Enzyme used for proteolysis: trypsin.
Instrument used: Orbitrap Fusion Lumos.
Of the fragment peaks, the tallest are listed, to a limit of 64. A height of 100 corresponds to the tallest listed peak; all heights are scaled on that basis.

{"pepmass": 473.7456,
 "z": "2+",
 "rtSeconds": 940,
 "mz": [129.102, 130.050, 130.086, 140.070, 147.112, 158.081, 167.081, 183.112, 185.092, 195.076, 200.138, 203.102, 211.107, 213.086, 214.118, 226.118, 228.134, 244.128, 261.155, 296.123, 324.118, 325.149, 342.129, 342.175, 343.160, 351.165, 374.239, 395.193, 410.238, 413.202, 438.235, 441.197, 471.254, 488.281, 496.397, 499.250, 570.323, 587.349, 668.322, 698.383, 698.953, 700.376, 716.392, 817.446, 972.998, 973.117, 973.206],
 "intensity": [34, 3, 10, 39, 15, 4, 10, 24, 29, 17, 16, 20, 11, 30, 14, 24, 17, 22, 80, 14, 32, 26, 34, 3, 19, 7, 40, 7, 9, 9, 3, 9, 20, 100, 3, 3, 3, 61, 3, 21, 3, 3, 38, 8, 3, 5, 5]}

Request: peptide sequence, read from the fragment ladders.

Precursor m/z = 473.7456, charge = 2+, neutral mass = 945.477 Da.

The y series goes from the C-terminus, and its starting value is water plus a proton (19.018):
y1 147.112: +128.094 = K
y2 261.155: +114.043 = N
y3 374.239: +113.084 = L/I
y4 488.281: +114.042 = N
y5 587.349: +99.068 = V
y6 716.392: +129.043 = E
y7 817.446: +101.054 = T
Going from the last y ion to the whole peptide (MH+): 129.04 = E

The assignment is ETEVNINK, and calculation gives its mass as 945.477 Da. The ladders do not distinguish L from I.

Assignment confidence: near certain
Labelled peaks:
129.102  y1-H2O
130.086  y1-NH3
147.112  y1
200.138  internal NI-CO
203.102  a2
213.086  b2-H2O
214.118  internal VN
228.134  internal NI
244.128  y2-NH3
261.155  y2
325.149  internal EVN-H2O
342.129  b3-H2O
342.175  internal NIN
343.160  internal EVN
374.239  y3
441.197  b4-H2O
471.254  y4-NH3
488.281  y4
570.323  y5-NH3
587.349  y5
668.322  b6-H2O
698.383  y6-H2O
716.392  y6
817.446  y7